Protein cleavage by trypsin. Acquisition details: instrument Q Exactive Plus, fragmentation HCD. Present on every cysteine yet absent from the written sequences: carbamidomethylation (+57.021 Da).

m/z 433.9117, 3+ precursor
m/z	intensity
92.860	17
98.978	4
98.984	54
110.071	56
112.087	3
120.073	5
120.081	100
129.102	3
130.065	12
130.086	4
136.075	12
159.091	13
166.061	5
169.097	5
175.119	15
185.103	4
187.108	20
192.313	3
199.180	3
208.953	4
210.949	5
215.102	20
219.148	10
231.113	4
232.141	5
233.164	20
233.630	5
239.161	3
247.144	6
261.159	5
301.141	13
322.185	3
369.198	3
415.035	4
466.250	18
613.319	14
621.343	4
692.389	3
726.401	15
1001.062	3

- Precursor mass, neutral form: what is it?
  1298.713 Da. Working: subtract the proton mass 1.00728 from the m/z, then multiply by 3.

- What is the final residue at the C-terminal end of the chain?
  Arginine (R)

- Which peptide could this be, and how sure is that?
  VDVFILFPHGR - very strong

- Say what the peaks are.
  120.081 Imm-F, 110.071 Imm-H, 187.108 a2, 233.164 internal FI-28, 215.102 b2, 466.250 y4, 175.119 y1, 726.401 y6, 613.319 y5, 219.148 internal VF-28, 247.144 internal VF, 233.630 y4^2+, 261.159 internal FI, 232.141 y2, 185.103 y3^2+, 369.198 y3, 112.087 Imm-R-17

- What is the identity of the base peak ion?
  The annotation at m/z 120.081 is Imm-F, which stands for the immonium ion of phenylalanine.

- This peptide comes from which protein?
  Threonine synthase (EHO51_02955, A0A3G8M4B8, Methylocystis rosea), residues 158 to 168; the same sequence is also encoded elsewhere (other genes: 1).